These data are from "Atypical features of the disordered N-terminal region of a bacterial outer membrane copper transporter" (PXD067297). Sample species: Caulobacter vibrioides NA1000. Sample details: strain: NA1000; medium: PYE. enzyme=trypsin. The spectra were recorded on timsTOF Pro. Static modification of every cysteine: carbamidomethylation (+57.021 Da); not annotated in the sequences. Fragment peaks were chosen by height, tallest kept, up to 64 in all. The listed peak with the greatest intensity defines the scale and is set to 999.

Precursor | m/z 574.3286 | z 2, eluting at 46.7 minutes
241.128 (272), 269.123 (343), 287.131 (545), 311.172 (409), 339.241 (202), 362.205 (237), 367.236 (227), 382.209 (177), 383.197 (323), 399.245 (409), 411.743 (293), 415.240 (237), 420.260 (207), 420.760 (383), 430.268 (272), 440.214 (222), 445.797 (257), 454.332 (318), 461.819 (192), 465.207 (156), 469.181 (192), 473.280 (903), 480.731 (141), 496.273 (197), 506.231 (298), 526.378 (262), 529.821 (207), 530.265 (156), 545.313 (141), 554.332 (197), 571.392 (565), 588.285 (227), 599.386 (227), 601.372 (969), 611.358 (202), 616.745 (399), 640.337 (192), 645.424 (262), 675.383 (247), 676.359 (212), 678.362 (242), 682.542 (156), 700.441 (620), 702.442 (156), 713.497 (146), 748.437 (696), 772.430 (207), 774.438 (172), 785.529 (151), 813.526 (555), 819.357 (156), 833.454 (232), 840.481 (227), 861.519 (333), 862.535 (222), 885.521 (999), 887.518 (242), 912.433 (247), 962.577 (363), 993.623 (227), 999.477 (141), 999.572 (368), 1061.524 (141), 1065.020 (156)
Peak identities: 473.280 -> y4, 601.372 -> y5 +K, 748.437 -> y6 +F, 861.519 -> y7 +L, 962.577 -> y8 +T, 287.131 -> b3 +ANT, 675.383 -> b6 +LFK, 772.430 -> b7 +P, 885.521 -> b8 +I, 269.123 -> b3-H2O, 382.209 -> b4-H2O, 383.197 -> b4-NH3, 530.265 -> b5-NH3, 339.241 -> int. KPI, 362.205 -> int. TLF
Suggested sequence: ANTLFKPIIM
Probability correct: 99%
Modifications: none; Monoisotopic mass: 1146.6471 Da; Error: -3.9 ppm; Share of listed intensity explained: 35%; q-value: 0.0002; Taxon: Caulobacter vibrioides; Peptide ends: one end was not made by the enzyme; Residues the ladder does not order: A1-N2, I9-M10